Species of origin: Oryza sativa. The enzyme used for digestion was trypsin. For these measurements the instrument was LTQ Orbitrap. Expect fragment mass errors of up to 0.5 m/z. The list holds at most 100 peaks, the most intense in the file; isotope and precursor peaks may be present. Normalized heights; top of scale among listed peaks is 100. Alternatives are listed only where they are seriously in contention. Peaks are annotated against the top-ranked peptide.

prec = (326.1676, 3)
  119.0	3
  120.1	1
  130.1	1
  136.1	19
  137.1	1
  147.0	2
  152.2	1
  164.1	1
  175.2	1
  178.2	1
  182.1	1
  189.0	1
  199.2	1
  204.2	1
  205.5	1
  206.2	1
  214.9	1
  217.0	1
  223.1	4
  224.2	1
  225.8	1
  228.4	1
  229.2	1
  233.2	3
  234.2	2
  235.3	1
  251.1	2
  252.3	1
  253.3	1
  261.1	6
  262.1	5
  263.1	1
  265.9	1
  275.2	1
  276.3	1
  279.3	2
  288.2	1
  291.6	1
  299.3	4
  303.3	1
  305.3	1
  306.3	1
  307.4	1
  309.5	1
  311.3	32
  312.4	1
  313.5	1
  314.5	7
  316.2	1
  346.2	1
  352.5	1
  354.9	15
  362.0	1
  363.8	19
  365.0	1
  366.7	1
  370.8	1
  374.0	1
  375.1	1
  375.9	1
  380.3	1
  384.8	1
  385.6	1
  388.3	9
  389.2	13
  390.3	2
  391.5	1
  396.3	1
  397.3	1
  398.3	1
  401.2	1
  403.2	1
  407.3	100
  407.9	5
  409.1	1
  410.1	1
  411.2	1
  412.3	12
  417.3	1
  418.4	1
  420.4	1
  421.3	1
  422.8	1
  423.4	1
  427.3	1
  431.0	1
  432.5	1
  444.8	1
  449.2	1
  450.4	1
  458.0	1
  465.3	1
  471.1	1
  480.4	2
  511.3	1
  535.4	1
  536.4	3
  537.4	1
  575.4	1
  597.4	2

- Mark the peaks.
  y4 597.4 | y4++ 299.3 | y5++ 363.8 | y6++ 407.3 | b2 251.1 | y5-H2O++ 354.9 | b2-H2O 233.2 | a2 223.1 | imm Y 136.1

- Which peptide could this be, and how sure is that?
  1) YSEFFKR	95%

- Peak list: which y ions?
  y4, y5 and y6.